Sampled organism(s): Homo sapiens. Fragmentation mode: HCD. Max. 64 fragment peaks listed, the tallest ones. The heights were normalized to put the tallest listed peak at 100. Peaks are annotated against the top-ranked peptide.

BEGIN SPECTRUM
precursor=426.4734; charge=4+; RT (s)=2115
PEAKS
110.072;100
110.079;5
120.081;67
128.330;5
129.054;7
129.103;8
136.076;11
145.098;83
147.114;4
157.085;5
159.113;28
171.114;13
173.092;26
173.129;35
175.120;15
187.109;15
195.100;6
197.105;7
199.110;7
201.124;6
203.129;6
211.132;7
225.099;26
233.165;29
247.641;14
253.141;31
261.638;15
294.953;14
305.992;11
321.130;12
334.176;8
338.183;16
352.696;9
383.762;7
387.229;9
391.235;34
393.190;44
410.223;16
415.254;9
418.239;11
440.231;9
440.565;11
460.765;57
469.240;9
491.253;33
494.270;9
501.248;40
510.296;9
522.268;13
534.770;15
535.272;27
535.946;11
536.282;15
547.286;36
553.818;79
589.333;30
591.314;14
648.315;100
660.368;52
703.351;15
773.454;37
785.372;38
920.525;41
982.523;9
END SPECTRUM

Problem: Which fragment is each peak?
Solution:
* 110.072 = imm. H
* 120.081 = imm. F
* 136.076 = imm. Y
* 159.113 = int VS-CO
* 171.114 = a_2
* 173.129 = int TV-CO
* 175.120 = y_1
* 187.109 = int VS
* 197.105 = int SH-CO
* 199.110 = b_2
* 201.124 = int TV
* 225.099 = int SH
* 261.638 = b_5++
* 338.183 = y_2
* 352.696 = b_7-H2O++
* 393.190 = y_5++
* 410.223 = b_8++
* 440.231 = y_10+++
* 440.565 = y_10+++ iso1
* 469.240 = y_11+++
* 491.253 = y_7++
* 501.248 = y_3
* 522.268 = b_5
* 534.770 = y_8++
* 535.946 = y_13+++
* 536.282 = y_13+++ iso1
* 591.314 = y_9++
* 648.315 = y_4
* 703.351 = y_11++
* 785.372 = y_5

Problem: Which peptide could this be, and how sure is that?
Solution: PTVSHLSPVHFYYR [almost certain]

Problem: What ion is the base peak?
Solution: The identity of the m/z 648.315 peak is y_4: the last 4 residues (FYYR), charge 1+.

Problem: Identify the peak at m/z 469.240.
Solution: The peak at m/z 469.240 is the ion y_11+++, which here means the last 11 residues (SHLSPVHFYYR), charge 3+.

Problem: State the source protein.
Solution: Seipin (BSCL2, Q96G97), residues 58 to 71.

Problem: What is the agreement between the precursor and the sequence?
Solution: Since the calculated m/z is 426.4730, the error works out to +1.0 ppm.